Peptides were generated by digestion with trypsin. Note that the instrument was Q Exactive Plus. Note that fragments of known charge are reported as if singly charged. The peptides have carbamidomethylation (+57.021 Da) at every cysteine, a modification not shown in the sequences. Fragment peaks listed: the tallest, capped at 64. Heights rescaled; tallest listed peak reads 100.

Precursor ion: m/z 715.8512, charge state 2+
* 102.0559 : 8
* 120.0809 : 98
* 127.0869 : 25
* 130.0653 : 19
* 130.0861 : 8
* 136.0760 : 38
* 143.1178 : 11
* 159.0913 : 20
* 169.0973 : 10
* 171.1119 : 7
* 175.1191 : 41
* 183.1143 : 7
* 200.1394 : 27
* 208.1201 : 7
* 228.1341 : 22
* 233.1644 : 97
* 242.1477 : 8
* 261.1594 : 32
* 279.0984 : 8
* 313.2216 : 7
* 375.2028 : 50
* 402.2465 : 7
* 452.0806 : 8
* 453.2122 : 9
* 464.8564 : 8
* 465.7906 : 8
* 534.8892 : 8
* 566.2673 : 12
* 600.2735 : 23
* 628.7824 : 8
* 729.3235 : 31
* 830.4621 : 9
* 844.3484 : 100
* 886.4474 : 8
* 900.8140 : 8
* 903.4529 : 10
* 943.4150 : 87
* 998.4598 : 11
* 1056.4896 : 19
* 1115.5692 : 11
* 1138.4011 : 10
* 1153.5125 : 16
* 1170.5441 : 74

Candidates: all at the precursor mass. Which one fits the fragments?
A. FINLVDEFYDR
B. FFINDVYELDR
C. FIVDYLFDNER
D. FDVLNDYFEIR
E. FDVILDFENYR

A

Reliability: 0.99
Peak annotations:
  102.0559 E immonium
  120.0809 F immonium
  136.0760 Y immonium
  175.1191 y1
  200.1394 int. IN-CO
  228.1341 int. IN
  233.1644 a2
  261.1594 b2
  279.0984 int. YD
  375.2028 b3
  453.2122 y3
  600.2735 y4
  729.3235 y5
  844.3484 y6
  943.4150 y7
  1056.4896 y8
  1153.5125 y9-NH3
  1170.5441 y9